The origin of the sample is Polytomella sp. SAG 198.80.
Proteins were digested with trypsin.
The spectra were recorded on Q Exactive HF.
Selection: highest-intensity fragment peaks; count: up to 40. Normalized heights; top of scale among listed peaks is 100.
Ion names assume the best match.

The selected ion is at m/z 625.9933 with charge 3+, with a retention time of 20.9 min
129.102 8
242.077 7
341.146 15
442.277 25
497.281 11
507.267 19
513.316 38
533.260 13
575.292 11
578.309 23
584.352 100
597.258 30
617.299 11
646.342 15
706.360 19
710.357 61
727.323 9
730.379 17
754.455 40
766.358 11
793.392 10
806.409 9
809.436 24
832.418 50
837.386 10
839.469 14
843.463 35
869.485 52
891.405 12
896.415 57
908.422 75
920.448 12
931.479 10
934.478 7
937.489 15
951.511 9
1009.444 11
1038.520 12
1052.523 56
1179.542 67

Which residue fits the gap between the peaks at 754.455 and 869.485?
Delta = 115.030; match: aspartate (D) (residue mass 115.027).

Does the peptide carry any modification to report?
Nope.

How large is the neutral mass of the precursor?
Mass (neutral) 1874.958 Da, computed as (m/z − 1.00728) × 3.

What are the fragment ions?
* 442.277 = y4
* 513.316 = y5
* 584.352 = y6
* 754.455 = y8
* 869.485 = y9
* 507.267 = b6
* 578.309 = b7
* 706.360 = b8
* 793.392 = b9
* 908.422 = b10
* 1179.542 = b13
* 891.405 = b10-NH3

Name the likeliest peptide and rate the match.
1) AAGGHIAQSDVDGIAAGPLR, 0.99

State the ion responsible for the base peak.
mz=584.352; ion=y6; description=the last 6 residues (AAGPLR), charge 1+

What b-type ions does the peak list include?
b6, b7, b8, b9, b10 and b13.